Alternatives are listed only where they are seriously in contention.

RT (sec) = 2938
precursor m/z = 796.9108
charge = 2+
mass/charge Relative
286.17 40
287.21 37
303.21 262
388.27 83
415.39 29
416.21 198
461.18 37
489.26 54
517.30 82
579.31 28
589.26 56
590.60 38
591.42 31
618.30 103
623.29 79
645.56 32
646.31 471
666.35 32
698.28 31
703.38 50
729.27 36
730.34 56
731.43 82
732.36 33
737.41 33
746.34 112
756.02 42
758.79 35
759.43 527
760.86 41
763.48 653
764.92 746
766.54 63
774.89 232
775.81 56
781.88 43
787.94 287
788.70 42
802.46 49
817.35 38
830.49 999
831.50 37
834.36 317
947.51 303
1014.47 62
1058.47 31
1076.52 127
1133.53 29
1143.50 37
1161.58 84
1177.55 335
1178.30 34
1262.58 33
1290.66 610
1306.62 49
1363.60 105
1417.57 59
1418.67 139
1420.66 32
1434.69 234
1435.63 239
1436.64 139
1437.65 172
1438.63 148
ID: (+229.16)-GETELAPSFEQR
Estimated probability: 0.99
Lower-ranked matches: -
Formula: C66[13C]4H110N17[15N]O24
Calculated mass: 1591.8045 Da
Explained intensity: 68%
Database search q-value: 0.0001
Source protein: Capping protein, Arp2/3 and myosin-I linker protein 2 (CARMIL2, Q6F5E8)
Precursor neutral mass: 1591.807 Da
Fragment annotation:
286.17 y2-NH3+
287.21 b1+
303.21 y2+
388.27 a2+
416.21 b2+
489.26 a3+
517.30 b3+
579.31 y4+
589.26 y10++
618.30 a4+
646.31 b4+
666.35 y5+
731.43 a5+
746.34 y6-NH3+
759.43 b5+
763.48 y6+
787.94 precursor-H2O++
802.46 a6+
817.35 y7-NH3+
830.49 b6+
831.50 b6+ isotope
834.36 y7+
947.51 y8+
1014.47 b8+
1058.47 y9-H2O+
1076.52 y9+
1143.50 b9-H2O+
1161.58 b9+
1177.55 y10+
1290.66 b10+
1306.62 y11+
1418.67 b11+

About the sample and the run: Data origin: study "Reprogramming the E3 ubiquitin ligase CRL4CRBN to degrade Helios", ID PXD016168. Organism of origin: Homo sapiens. Protein digestion was performed with trypsin. The mass spectrometer used was Orbitrap Fusion Lumos, with CID as the fragmentation method. Fragment m/z values are accurate only to about 0.5.